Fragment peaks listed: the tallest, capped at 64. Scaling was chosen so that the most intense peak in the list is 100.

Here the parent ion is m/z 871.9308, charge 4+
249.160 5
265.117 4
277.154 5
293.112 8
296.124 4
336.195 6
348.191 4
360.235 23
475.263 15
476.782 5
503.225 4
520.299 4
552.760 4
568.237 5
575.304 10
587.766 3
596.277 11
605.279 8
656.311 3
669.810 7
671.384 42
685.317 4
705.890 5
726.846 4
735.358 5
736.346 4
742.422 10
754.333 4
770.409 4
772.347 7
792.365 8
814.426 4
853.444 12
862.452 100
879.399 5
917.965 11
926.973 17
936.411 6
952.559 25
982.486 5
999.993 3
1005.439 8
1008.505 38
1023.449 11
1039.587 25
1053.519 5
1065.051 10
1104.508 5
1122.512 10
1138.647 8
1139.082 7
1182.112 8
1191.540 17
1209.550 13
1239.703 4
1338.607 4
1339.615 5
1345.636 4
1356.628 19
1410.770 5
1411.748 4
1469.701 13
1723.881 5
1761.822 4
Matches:
1) KFTDNWSGSVSFLYEPSEGNTVSPLAPVN(+0.98)GRK (confidence 0.99)
Modified residues: deamidation on N29 | Monoisotopic mass: 3483.6947 Da | Error: -0.2 ppm | Cleavages seen: 20 of 31 | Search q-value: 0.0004 | Measured neutral mass: 3483.694 Da | Residues whose order the peaks leave open: K1-W6, P16-S17, G19-N20, P24-L25, P27-V28, G30-K32
Peaks accounted for: 249.16 int LY-CO, 265.12 int YE-CO, 277.15 int LY, 293.11 int YE, 336.20 y6²⁺, 348.19 int SFL, 360.24 y3, 475.26 y4, 476.78 y9²⁺, 503.23 b9-H2O²⁺, 520.30 y10²⁺, 552.76 b10-H2O²⁺, 575.30 y17³⁺, 596.28 b11-H2O²⁺, 605.28 b11²⁺, 669.81 b12-H2O²⁺, 671.38 y6, 705.89 y14²⁺, 726.85 b13-NH3²⁺, 735.36 b13²⁺, 742.42 y7, 770.41 y15²⁺, 792.37 b6, 853.44 y17-H2O²⁺, 862.45 y17²⁺, 879.40 b7, 917.97 y18-H2O²⁺, 926.97 y18²⁺, 936.41 b8, 952.56 y9, 999.99 y19-NH3²⁺, 1005.44 b9-H2O, 1008.51 y19²⁺, 1023.45 b9, 1039.59 y10, 1065.05 y20²⁺, 1104.51 b10-H2O, 1122.51 b10, 1138.65 y11, 1182.11 y22²⁺, 1191.54 b11-H2O, 1209.55 b11, 1239.70 y12, 1338.61 b12-H2O, 1339.62 b12-H2O M+1, 1356.63 b12, 1410.77 y14, 1469.70 b13, 1723.88 y17, 1761.82 b15

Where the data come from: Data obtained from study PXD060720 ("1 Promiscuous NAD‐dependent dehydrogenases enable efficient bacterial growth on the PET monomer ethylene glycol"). The sample originates from Paracoccus denitrificans SD1. Conditions of this sample: material: cells. The digestion used trypsin. Acquired on Orbitrap Exploris 480 with HCD.